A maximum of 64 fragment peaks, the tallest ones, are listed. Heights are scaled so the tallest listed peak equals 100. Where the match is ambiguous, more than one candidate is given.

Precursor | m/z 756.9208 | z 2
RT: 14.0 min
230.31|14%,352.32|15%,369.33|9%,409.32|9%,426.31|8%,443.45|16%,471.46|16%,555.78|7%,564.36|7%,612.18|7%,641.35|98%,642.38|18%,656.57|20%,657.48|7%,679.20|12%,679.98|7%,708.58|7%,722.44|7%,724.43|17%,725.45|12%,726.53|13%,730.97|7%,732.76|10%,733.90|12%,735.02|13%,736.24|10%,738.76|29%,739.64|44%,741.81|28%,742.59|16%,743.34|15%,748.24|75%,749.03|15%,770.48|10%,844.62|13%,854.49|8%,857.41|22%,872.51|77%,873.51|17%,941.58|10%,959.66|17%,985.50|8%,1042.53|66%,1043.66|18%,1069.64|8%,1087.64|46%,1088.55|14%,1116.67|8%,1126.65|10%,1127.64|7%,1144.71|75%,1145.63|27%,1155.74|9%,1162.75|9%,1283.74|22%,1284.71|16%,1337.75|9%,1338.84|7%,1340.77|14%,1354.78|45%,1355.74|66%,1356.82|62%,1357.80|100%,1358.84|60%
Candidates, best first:
1. K(tmt)LGQSESQGPPR, 95%
PTMs: a TMT 6/10/11-plex tag on K1
Molecular formula: C61[13C]4H110N19[15N]O21
Monoisotopic mass: 1511.8259 Da
Intensity explained: 51%
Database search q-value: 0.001
Protein's organism: Homo sapiens
Labelled peaks: 352.32 y3-NH3 | 369.33 y3 | 409.32 y4-NH3 | 426.31 y4 | 443.45 a2 | 471.46 b2 | 641.35 y6 | 642.38 y6 iso1 | 656.57 b4 | 657.48 b4 iso1 | 726.53 b5-NH3 | 748.24 precursor-H2O 2+ | 770.48 y7 | 854.49 b6-H2O | 857.41 y8 | 872.51 b6 | 873.51 b6 iso1 | 941.58 b7-H2O | 959.66 b7 | 985.50 y9 | 1042.53 y10 | 1043.66 y10 iso1 | 1069.64 b8-H2O | 1087.64 b8 | 1088.55 b8 iso1 | 1116.67 a9 | 1126.65 b9-H2O | 1144.71 b9 | 1145.63 b9 iso1 | 1155.74 y11

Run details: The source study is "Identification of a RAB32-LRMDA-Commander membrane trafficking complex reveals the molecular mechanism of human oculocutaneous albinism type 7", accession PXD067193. Organism of origin: Homo sapiens. Sample conditions: material: GFP-trap pulldown from cultured cells; treatment: GFP-trap pull-down; method: TMT 10plex, high-pH fractionated, SPS-MS3, Proteome Discoverer result file. The digest was prepared with trypsin. Fragmentation was carried out by CID. Low-resolution MS/MS; allow 0.5 m/z on fragment masses.